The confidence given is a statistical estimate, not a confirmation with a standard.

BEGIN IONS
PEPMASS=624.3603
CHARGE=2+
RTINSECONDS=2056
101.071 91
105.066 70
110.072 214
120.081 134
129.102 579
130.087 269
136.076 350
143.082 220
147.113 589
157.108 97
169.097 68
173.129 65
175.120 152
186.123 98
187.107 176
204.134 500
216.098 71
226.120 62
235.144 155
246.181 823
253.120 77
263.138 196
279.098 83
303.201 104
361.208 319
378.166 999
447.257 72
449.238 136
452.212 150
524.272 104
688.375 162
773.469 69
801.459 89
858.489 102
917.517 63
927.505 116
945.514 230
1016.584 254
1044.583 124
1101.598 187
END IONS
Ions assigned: y1 147.113, y2 204.134, y3 303.201, y5 447.257, b6 688.375, b7 801.459, b8 858.489, b9 945.514, b10 1044.583, b11 1101.598, y1-H2O 129.102, y1-NH3 130.087, y2-H2O 186.123, y2-NH3 187.107, b9-H2O 927.505, a7 773.469, a9 917.517, a10 1016.584, immonium Y 136.076
Proposed peptide: RPATVYIGSVGK
Confidence in the match: 99%
Formula: C56H94N16O16
Monoisotopic mass: 1246.7034 Da
Precursor error: +2.1 ppm
Explained intensity: 49%
Cleavages seen: 6 of 11
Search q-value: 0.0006
Neutral mass: 1246.706 Da
Order not fixed by the main ion series: R1-Y6

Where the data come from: Biological source: Drosophila melanogaster. Proteolysis was carried out with trypsin. Instrument: Q Exactive; fragmentation: HCD.